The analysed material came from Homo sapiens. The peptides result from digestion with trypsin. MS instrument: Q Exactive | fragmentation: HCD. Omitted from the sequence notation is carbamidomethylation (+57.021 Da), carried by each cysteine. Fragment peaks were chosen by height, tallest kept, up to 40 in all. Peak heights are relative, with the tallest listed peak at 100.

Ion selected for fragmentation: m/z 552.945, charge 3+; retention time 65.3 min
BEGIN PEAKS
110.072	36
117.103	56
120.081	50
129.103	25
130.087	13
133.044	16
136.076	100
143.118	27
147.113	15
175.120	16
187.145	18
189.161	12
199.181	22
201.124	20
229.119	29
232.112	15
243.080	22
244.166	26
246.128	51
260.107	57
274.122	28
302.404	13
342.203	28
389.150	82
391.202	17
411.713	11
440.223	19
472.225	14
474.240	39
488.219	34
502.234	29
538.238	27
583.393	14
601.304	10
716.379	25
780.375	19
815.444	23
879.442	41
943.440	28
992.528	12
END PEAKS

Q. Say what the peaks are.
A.
147.113	y1
244.166	y2
391.202	y3
538.238	y4
780.375	y5
943.440	y6
472.225	y6^2
260.107	b2
488.219	b4
601.304	b5
129.103	y1-H2O
130.087	y1-NH3
474.240	y4-CH4SO
716.379	y5-CH4SO
879.442	y6-CH4SO
440.223	y6-CH4SO^2
992.528	y7-CH4SO
232.112	a2
342.203	internal-LDI
389.150	internal-CLD
502.234	internal-CLDI
133.044	C(cam) immonium
136.076	Y immonium

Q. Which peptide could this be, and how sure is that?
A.
1. VCLDIIYK[+114.0429]M[+15.9949]M[+15.9949]PK (confidence 0.99)